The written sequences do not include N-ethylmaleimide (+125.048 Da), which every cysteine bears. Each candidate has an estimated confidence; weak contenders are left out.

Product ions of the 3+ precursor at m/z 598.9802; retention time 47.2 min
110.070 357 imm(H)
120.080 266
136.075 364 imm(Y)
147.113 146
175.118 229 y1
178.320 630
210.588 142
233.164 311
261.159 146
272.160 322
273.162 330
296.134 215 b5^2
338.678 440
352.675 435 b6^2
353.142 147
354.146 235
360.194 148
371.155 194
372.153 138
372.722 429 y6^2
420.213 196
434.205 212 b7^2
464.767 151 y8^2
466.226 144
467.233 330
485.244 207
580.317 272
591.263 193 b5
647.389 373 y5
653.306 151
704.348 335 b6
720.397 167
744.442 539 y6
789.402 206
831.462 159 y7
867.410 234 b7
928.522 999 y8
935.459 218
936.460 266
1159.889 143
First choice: THTHNLYPSPPYIVR [99%]
Modifications: none
Calculated mass: 1793.9213 Da
Mass error: -1.4 ppm
Explained intensity: 47%
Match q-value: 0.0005
Measured neutral mass: 1793.919 Da

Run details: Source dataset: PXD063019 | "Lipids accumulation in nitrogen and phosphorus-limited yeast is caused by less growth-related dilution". Species in the dataset: Yarrowia lipolytica and Rhodotorula toruloides. The digest was prepared with trypsin. Fragmentation method: HCD.